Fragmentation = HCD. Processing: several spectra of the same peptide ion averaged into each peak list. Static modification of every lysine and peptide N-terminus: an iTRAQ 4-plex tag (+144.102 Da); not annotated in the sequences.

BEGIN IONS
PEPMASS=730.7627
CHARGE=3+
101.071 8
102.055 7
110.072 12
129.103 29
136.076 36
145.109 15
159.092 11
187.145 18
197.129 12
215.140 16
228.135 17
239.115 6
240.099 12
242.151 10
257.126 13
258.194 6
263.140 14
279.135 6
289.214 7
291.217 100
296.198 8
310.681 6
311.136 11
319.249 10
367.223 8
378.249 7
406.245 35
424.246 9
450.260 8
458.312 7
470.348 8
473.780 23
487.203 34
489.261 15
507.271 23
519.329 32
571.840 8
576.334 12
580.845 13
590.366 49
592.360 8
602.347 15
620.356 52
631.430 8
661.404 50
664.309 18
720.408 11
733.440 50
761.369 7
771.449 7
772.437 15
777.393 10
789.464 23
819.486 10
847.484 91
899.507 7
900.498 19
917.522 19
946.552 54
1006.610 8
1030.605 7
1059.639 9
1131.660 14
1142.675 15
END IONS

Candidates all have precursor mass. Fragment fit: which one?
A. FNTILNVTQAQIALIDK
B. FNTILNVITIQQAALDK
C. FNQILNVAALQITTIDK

It's B: FNTILNVITIQQAALDK. A count of matched b and y ions gives 8 for A, 15 for B and 6 for C.

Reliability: confident
Fragment annotation: {"y1 +K": 291.22, "y2 +D": 406.25, "y3 +L": 519.33, "y4 +A": 590.37, "y5 +A": 661.40, "y6 +Q": 789.46, "y7 +Q": 917.52, "y8 +I": 1030.61, "y9 +T": 1131.66, "b3 +FNT": 507.27, "b4 +I": 620.36, "b5 +L": 733.44, "b6 +N": 847.48, "b7 +V": 946.55, "b8 +I": 1059.64, "y6-H2O": 771.45, "y6-NH3": 772.44, "y7-H2O": 899.51, "y7-NH3": 900.50, "y7-H2O^2": 450.26, "b3-H2O": 489.26, "b4-H2O": 602.35, "b9-H2O": 1142.68, "a4": 592.36, "a6": 819.49, "internal TI-CO": 187.15, "internal TI-H2O": 197.13, "internal TI": 215.14, "internal LN": 228.14, "internal IQ": 242.15, "internal QQ": 257.13, "imm. Q": 101.07, "whole tag": 145.11}